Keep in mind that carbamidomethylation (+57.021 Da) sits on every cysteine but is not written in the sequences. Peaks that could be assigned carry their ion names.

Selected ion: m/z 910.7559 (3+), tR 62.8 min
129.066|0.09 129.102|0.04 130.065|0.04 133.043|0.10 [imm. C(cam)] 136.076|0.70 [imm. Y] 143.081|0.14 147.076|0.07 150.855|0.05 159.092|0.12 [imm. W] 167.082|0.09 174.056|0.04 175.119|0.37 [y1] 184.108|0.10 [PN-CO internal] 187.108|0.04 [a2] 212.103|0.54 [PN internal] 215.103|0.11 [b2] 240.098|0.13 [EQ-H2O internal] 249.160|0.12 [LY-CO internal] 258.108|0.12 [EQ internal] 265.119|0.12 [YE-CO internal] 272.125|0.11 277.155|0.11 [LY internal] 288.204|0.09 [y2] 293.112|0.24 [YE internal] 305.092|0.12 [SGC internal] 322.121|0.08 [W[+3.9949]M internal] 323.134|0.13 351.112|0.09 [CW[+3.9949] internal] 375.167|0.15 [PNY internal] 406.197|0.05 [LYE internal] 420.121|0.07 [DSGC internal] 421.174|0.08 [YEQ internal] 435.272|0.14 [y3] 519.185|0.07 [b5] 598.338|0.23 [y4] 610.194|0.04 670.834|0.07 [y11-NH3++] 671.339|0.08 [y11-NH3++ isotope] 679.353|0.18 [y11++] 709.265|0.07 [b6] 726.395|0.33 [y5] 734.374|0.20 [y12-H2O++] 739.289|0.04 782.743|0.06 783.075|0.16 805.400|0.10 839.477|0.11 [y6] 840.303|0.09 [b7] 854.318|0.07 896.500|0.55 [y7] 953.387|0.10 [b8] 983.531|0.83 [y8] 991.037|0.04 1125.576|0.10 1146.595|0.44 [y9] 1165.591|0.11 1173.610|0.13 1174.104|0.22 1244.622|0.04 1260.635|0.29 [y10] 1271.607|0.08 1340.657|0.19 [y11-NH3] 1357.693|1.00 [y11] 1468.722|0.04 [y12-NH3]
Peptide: VDSGCW[+3.9949]MLYEQPNYSGLQYFLR [very likely]
PTMs: oxidation to kynurenine on W6; Monoisotopic mass: 2729.2254 Da; Precursor error: +7.5 ppm; Bond coverage: 16 of 21; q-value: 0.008; Protein: Gamma-crystallin D (CRYGD, P07320); Protein positions: 38-59; Observed mass: 2729.246 Da

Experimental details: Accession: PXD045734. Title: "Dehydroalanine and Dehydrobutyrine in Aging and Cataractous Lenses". The material is from Homo sapiens. Recorded for this sample: material: lens fiber cells; extract: urea-soluble fraction; lens region: inner nucleus. Protein digestion was performed with trypsin. The instrument was Q Exactive, and the fragmentation method was HCD.